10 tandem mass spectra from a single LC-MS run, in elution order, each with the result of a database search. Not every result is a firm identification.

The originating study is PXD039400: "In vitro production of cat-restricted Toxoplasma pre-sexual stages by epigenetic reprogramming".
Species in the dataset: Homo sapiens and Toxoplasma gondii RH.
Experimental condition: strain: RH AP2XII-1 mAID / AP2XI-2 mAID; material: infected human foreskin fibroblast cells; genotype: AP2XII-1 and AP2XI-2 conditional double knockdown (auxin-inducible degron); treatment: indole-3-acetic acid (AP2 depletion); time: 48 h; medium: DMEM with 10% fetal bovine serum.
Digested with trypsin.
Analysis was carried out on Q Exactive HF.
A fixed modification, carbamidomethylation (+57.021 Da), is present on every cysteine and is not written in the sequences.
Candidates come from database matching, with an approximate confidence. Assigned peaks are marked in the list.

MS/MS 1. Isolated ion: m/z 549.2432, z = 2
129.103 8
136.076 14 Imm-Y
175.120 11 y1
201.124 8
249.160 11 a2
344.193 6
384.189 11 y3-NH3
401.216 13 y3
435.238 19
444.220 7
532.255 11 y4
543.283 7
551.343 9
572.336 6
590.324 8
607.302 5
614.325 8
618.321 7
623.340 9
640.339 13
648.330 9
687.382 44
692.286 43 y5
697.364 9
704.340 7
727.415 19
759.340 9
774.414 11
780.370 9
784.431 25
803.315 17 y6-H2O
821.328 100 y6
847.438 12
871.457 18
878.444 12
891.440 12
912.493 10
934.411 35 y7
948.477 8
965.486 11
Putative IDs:
1. YLECMPER: 0.99
Monoisotopic mass: 1096.4682 Da
Error: +3.4 ppm
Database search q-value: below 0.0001
Protein: holo-[acyl-carrier-protein] synthase (BN1205_031430, B9PZJ0)
Residues: 363-370
Neutral mass: 1096.472 Da

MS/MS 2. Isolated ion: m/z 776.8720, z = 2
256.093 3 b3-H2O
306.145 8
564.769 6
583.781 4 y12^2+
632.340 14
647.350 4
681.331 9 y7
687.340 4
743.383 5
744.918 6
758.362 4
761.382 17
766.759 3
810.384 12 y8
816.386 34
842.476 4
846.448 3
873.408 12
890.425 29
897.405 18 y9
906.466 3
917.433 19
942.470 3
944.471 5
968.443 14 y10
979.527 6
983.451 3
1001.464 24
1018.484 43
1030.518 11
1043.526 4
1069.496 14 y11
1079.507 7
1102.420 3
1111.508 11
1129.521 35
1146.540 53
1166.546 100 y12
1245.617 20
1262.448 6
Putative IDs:
1. GESLPTASEGAGSFSR: 0.90
Monoisotopic mass: 1551.7165 Da
Error: +8.3 ppm
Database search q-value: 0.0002
Protein: Uncharacterized protein (BN1205_007050, B6KTZ2)
Residues: 1497-1512
Neutral mass: 1551.729 Da
Likely co-fragmented peptide: SAFVQQEEGSALER [z=2] - b3 306.15, y6 632.34, y7 761.38, y8 890.43, y9 1018.48, y10 1146.54, y11 1245.62

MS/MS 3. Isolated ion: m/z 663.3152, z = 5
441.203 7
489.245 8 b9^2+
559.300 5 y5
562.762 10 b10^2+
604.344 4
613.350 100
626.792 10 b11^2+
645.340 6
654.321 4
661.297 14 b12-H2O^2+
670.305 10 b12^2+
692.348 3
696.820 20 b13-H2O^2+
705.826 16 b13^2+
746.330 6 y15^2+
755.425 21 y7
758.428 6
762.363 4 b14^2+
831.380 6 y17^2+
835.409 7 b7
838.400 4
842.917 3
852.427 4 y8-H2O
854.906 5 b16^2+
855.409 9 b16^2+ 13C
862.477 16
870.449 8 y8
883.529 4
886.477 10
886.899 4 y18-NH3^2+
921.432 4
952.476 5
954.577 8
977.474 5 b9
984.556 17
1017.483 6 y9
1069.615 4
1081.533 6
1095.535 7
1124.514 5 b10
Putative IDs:
1. SRPELHDAAM[+15.9949]QSAIQGLSGSDGAM[+15.9949]DPVGAHFK: 0.90
Monoisotopic mass: 3311.5299 Da
Error: +2.9 ppm
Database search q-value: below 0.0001
Protein: Uncharacterized protein (BN1205_024160, B6KJK9)
Residues: 401-432
Neutral mass: 3311.540 Da

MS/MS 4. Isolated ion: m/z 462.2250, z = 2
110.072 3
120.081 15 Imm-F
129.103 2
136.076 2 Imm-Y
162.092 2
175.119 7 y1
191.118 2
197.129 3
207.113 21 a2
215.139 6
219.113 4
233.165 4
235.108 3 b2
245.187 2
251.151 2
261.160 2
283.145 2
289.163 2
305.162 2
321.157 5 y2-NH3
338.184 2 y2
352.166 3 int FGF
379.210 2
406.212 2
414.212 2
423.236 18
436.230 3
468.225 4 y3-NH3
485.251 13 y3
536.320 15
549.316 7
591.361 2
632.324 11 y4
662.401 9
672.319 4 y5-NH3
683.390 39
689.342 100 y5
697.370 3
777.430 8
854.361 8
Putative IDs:
1. SFGFFYR: 0.99
Monoisotopic mass: 922.4337 Da
Error: +1.8 ppm
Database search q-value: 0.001
Protein: Heat shock protein HSP29 (BN1205_083360, B9PTP1)
Residues: 224-230
Neutral mass: 922.435 Da

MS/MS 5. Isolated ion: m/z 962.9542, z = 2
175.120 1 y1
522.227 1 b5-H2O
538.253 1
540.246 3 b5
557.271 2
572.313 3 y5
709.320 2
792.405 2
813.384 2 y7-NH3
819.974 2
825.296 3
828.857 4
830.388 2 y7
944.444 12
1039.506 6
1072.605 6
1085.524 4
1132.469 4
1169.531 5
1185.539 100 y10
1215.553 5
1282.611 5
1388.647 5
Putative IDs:
1. GSFTFSIPEEEEPNVSR: 0.90
Monoisotopic mass: 1923.8850 Da
Error: +4.6 ppm
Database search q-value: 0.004
Neutral mass: 1923.894 Da

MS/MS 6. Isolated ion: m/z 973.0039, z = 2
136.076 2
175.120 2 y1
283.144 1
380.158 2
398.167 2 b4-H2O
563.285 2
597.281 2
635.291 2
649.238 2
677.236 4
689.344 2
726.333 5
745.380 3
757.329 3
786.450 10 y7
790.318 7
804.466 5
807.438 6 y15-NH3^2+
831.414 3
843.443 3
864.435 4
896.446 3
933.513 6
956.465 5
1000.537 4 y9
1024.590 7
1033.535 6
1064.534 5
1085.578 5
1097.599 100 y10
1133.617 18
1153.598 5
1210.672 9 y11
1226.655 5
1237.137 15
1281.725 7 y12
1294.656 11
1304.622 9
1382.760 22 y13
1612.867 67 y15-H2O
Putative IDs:
1. EANTFTAIPVDALQDALR: 0.90
Monoisotopic mass: 1943.9953 Da
Error: -1.0 ppm
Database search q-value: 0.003
Neutral mass: 1943.993 Da

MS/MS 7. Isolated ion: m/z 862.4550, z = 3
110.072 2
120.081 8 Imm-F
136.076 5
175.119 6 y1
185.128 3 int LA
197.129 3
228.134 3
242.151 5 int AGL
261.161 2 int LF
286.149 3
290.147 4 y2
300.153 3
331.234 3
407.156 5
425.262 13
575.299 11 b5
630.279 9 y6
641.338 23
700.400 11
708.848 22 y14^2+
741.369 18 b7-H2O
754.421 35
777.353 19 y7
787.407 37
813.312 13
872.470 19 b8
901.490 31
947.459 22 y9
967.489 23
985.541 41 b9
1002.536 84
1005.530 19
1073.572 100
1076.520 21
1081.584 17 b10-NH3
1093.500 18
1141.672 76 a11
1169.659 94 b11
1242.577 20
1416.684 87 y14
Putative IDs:
1. RAAFEPSLLLAPPFGAGLFPGADDR: 0.90
Monoisotopic mass: 2584.3438 Da
Error: -0.2 ppm
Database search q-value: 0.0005
Neutral mass: 2584.343 Da

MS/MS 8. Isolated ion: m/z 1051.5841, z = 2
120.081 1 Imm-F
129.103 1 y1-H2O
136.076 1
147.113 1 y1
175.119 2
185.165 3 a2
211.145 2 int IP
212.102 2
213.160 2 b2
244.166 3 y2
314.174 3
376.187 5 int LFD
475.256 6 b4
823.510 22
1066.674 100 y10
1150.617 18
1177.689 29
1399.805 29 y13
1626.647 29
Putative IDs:
1. VLFDVEFADPPVVFLGIPK: 0.90
Monoisotopic mass: 2101.1500 Da
Error: +1.8 ppm
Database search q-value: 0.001
Protein: Micronemal protein 15 (MIC15, Q1PA41)
Residues: 1173-1191
Neutral mass: 2101.154 Da

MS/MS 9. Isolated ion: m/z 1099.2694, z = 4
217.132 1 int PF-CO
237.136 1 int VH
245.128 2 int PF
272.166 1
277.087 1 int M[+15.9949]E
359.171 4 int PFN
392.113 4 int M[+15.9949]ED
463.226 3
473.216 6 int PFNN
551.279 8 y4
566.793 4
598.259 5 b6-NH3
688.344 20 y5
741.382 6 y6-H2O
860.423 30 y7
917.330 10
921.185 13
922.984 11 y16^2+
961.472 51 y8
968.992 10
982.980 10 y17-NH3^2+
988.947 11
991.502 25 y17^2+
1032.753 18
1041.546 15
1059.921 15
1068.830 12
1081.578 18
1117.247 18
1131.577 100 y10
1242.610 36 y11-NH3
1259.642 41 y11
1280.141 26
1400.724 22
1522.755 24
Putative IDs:
1. AAPFNNWM[+15.9949]EGAM[+15.9949]EDLQDTFIVHTIEEIQGLTTAHEQFK: 0.60
2. none of these: 0.40
Neutral mass: 4393.048 Da

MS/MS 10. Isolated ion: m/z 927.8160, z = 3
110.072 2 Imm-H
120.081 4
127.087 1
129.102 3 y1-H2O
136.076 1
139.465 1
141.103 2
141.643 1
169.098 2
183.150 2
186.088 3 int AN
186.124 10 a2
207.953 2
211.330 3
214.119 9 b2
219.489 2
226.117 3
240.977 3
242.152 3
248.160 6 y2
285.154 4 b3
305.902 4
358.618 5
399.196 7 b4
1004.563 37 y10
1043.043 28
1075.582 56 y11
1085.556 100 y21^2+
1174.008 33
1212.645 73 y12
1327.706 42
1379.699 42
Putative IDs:
1. NVANNVSDETIDALIHAGETVAVSLTK: 0.90
Monoisotopic mass: 2780.4192 Da
Error: +2.5 ppm
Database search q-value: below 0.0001
Protein: Oligoendopeptidase F, putative (BN1205_067420, B9Q811)
Residues: 314-340
Neutral mass: 2780.426 Da